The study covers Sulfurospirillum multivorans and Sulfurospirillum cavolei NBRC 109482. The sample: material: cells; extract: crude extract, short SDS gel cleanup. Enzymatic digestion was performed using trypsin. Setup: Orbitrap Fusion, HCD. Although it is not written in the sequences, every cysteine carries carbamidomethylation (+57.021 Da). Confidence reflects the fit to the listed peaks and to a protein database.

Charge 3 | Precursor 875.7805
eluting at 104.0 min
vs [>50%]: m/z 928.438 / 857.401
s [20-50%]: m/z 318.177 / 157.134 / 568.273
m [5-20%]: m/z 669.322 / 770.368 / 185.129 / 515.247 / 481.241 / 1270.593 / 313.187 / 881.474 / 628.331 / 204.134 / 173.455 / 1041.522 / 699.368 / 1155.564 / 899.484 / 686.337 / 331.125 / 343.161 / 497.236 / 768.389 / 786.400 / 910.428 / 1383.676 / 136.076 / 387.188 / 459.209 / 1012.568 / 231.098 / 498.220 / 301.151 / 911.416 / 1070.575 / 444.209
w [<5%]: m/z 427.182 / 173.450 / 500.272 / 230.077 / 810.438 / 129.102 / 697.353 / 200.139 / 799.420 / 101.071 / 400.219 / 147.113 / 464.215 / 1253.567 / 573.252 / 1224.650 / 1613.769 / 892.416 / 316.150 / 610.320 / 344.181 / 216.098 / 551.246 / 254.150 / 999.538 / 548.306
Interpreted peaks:
  101.071 immonium Q
  129.102 y1-H2O
  136.076 immonium Y
  147.113 y1
  157.134 a2
  185.129 b2
  204.134 y2
  216.098 int(QS)
  230.077 int(DN)
  231.098 int(TE)
  301.151 y3-NH3
  313.187 b3
  316.150 int(SDI)
  318.177 y3
  331.125 int(QSD)
  343.161 int(LDN)
  344.181 int(LTE)
  387.188 int(SDIA)
  400.219 b4
  444.209 int(LQSD)
  459.209 int(TELD)
  464.215 y4-NH3
  481.241 y4
  497.236 b5-H2O
  498.220 b5-NH3
  515.247 b5
  551.246 y5-NH3
  568.273 y5
  610.320 b6-H2O
  628.331 b6
  669.322 y6
  699.368 b7
  768.389 b8-H2O
  770.368 y7
  786.400 b8
  857.401 y8
  881.474 b9-H2O
  899.484 b9
  910.428 y9-H2O
  911.416 y9-NH3
  928.438 y9
  1012.568 b10
  1041.522 y10
  1155.564 y11
  1224.650 b12-H2O
  1253.567 y12-NH3
  1270.593 y12
  1383.676 y13
  1613.769 y15
Putative peptide: ALQSDIASLLTELDNIASTTSYNGK - 99%
PTMs: none
Calculated monoisotopic mass: 2624.3181 Da
Error: +0.6 ppm
Explained intensity: 88%
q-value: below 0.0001
Protein match: Flagellin (SMUL_3194, A0AA86AP01)